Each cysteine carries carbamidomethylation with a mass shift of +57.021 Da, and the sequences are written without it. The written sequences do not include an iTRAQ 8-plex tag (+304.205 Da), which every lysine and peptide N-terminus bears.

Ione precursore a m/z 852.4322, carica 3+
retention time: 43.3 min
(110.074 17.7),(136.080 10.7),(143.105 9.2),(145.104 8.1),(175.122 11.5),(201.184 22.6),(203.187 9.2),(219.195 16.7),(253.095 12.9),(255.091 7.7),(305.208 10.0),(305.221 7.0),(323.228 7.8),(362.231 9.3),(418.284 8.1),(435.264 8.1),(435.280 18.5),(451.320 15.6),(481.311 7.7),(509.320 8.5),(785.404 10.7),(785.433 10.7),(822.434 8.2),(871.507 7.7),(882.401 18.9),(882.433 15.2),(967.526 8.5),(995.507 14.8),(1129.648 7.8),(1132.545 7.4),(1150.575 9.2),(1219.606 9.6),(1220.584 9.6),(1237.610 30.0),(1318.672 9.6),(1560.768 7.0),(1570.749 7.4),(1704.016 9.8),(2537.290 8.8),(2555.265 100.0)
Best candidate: GFFEVTHDVSHLTCADFLR
Estimated confidence: very strong, 99%
Mods: only the fixed ones
Chemical formula: C108[13C]7H171N30[15N]O33S
Error: +6.5 ppm
Explained intensity: 52%
Cleavages seen: 10 of 18
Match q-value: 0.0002
Taxon: Arachis hypogaea
Measured neutral mass: 2554.275 Da
Interpreted peaks: 110.074 = immonium H | 175.122 = y1 | 362.231 = b1 | 435.264 = y3 | 481.311 = a2 | 785.404 = b4 | 882.401 = y7 | 967.526 = b6-H2O | 995.507 = y8 | 1132.545 = y9 | 1219.606 = y10 | 1237.610 = b8 | 1318.672 = y11 | 1560.768 = b11 | 1570.749 = y13 | 2555.265 = p

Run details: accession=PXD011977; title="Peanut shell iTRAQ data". Taxon: Arachis hypogaea. Sample details: run type: fraction series; material: shell; extract: high-pH reversed-phase peptide fraction; itraq channels: mixed treatment conditions. Proteins were digested with trypsin. MS/MS acquired on TripleTOF 5600.